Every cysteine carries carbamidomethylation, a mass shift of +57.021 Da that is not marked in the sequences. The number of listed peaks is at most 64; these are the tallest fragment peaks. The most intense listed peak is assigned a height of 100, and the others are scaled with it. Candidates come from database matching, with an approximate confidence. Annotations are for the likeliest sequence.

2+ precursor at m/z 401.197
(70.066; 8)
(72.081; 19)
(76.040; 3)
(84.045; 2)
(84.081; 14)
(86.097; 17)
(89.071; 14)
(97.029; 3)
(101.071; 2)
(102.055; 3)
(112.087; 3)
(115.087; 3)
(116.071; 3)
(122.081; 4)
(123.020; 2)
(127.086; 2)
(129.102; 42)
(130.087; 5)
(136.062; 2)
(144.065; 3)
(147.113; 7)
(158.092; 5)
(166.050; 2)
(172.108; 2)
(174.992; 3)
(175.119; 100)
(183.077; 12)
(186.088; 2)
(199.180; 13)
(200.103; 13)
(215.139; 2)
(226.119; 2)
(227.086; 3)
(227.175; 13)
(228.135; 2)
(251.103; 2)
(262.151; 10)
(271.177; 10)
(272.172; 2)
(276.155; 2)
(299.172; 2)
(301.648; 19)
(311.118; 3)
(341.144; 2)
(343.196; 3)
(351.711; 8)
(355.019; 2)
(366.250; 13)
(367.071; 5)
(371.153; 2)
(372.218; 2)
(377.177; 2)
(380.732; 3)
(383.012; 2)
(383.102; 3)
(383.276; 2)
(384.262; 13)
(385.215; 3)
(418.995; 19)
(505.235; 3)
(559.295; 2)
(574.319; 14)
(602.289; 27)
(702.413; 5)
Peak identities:
mz,ion
175.12,y1
602.29,y5
301.65,y5^2+
200.10,b2
183.08,b2-NH3
262.15,y2
70.07,imm(P)
158.09,y1-NH3
112.09,imm(R-NH3)
505.24,y4
84.05,imm(Q-NH3)
101.07,imm(Q)
341.14,PQD internal
172.11,a2
377.18,y3
Candidates, best first: {"AQPQDSR": "good, 95%"}
Modifications: none; Molecular formula: C31H52N12O13; Calculated monoisotopic mass: 800.3777 Da; Bond coverage: 5 of 6; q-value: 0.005; Source protein: Splicing factor 3B subunit 2 (SF3B2, Q13435); Position in protein: 878-884; Species: Homo sapiens; Precursor neutral mass: 800.379 Da

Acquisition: Sample: Homo sapiens. Recorded for this sample: treatment: bait: biotinylated LINC00955 RNA probe. The proteins were cleaved with trypsin. The instrument was Q Exactive HF, and the fragmentation method was HCD.